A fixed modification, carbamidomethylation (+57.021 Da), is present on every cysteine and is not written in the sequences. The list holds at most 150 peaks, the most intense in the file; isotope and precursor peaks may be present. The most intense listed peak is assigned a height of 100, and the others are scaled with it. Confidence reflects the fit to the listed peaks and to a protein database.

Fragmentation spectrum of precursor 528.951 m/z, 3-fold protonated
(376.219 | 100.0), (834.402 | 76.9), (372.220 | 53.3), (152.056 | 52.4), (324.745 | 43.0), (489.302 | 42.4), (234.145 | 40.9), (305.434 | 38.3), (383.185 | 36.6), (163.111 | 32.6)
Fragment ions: 376.219 [y4] | 834.402 [b7] | 489.302 [y5] | 234.145 [y2]
Peptide: TNDRFTVVYIAASK [probable]
Modified residues: none
Formula: C71H113N19O22
Explained intensity: 50%
Cleavages seen: 4 of 13
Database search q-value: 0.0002
Neutral mass: 1583.831 Da

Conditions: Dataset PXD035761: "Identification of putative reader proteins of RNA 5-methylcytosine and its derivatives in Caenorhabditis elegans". Species sampled: Caenorhabditis elegans. Sample conditions: material: whole worm lysate, RNA bait pulldown; time: gravid adult; medium: NGM plates with E. coli HB101. The protein sample was treated with trypsin for digestion. Instrument for these spectra: Q Exactive. Multiply charged fragments may be listed at their singly charged m/z, since the data were charge-deconvoluted.